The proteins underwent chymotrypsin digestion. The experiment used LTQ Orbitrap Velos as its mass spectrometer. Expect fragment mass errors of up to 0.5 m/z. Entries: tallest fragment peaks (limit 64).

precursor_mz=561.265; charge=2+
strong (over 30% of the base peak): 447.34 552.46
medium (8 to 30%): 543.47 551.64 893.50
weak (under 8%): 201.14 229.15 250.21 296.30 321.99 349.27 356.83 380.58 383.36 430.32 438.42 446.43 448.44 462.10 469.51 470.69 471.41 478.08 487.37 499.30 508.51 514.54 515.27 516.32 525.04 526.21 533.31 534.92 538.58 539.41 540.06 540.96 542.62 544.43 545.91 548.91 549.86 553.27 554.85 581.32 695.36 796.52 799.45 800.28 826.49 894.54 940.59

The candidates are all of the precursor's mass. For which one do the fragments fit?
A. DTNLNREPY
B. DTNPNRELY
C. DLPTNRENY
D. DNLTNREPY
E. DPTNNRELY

DLPTNRENY (C).

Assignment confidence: very strong
Ion assignments: a2 201.14, y7-H2O^2 438.42, y7^2 447.34, parent-H2O^2 552.46, b7 826.49, y7 893.50, y7+i 894.54, b8 940.59